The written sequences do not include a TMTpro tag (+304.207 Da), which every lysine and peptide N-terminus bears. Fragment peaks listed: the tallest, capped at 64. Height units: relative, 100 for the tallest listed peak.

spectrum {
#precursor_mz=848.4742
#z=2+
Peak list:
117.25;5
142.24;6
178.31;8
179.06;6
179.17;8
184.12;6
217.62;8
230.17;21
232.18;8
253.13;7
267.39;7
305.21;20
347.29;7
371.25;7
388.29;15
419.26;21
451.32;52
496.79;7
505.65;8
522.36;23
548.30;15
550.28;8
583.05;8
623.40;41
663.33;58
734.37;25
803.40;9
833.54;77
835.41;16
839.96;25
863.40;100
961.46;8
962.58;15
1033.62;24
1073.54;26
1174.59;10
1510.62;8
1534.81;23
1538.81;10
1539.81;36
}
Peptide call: NEDAEPITAK 0.99
Elemental formula: C61[13C]14H124N14[15N]4O25 | Monoisotopic mass: 1694.9336 Da | Precursor mass error: +0.1 ppm | Bonds covered: 8 of 9 | Source protein: Protein enabled homolog (Enah, Q03173) | Protein's organism: Mus musculus | Neutral mass: 1694.934 Da | Residues whose order the peaks leave open: P6-I7
Assigned peaks:
  305.21 whole tag
  419.26 b1
  451.32 y1
  522.36 y2
  548.30 b2
  623.40 y3
  663.33 b3
  734.37 b4
  833.54 y5
  835.41 a5
  839.96 precursor-NH3++
  863.40 b5
  962.58 y6
  1033.62 y7
  1073.54 b7
  1174.59 b8

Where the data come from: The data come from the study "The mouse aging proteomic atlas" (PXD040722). Organism of origin: Mus musculus. Digestion: trypsin. For these measurements the instrument was Orbitrap Fusion Lumos.